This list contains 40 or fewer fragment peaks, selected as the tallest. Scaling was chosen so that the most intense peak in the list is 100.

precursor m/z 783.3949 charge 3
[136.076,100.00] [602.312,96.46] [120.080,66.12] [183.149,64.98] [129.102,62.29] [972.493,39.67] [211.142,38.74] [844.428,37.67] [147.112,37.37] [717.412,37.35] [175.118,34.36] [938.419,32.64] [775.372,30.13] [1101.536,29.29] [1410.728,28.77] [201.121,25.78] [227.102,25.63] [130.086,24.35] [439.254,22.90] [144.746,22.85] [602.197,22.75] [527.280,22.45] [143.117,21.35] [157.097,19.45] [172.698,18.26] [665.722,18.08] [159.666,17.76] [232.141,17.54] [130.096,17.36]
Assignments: y1 (147.112) | y6 (602.312) | y8 (844.428) | y9 (972.493) | y10 (1101.536) | y13 (1410.728) | b7 (775.372) | b8 (938.419) | y1-H2O (129.102) | y1-NH3 (130.086) | y2-NH3 (201.121) | int. PL-CO (183.149) | int. PL (211.142) | int. EP (227.102) | int. PLVE (439.254) | imm. Y (136.076)
Interpretation: TM(ox)LGENLYPLVEQLEPESAAK
How sure: probable, 90%
Runners-up: -
Modified residues: oxidation on M2
Precursor mass error: +0.5 ppm
Share of listed intensity explained: 67%
Stretches of unproven order: T1-L7, P9-V11, L14-E15, P16-A20

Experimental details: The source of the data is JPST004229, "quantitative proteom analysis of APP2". This sample is of Arabidopsis thaliana origin. Digestion: trypsin. The mass spectrometer used was Orbitrap Exploris 480, with HCD as the fragmentation method.